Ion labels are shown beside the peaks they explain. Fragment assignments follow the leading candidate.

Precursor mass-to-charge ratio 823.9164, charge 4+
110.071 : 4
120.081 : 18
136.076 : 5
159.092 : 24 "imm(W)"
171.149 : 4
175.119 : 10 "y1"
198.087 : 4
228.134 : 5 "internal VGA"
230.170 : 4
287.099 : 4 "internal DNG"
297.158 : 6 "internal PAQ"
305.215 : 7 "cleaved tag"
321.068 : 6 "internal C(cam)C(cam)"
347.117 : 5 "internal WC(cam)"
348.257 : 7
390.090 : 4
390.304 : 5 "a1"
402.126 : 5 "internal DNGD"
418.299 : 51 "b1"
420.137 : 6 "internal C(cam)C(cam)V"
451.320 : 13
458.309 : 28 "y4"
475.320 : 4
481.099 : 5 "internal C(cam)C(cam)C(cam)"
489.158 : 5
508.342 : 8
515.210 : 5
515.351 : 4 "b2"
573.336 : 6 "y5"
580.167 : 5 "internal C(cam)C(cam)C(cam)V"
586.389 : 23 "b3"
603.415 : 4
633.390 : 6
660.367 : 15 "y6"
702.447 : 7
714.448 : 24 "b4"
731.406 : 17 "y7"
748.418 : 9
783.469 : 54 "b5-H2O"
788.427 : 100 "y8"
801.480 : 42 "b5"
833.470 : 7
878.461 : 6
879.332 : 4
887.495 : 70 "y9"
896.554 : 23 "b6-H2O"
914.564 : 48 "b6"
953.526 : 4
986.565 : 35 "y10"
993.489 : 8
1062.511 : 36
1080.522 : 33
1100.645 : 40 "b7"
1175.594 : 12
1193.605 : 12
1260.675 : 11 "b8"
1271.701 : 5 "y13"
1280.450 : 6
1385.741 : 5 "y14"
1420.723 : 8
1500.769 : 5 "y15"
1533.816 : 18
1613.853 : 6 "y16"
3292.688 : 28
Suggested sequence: (tmtpro)-LPAQSIWC(cam)C(cam)C(cam)VLDNGDIVVGASDGIIR [secure]
Mods: a TMTpro tag on the N-terminus, carbamidomethylation on C8, carbamidomethylation on C9 and carbamidomethylation on C10 | Precursor error: -0.3 ppm | Bonds covered: 20 of 26 | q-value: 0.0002 | Protein's organism: Rattus norvegicus

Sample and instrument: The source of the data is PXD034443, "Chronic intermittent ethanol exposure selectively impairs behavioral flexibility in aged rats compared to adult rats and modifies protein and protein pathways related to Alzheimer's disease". The sample is from Rattus norvegicus. Sample conditions: material: hippocampus; time: young adult (8 weeks old at start); tmt mix: ethanol gavage and water gavage rats; fraction: 5. Peptides were produced with trypsin as the protease. Acquired on Q Exactive HF.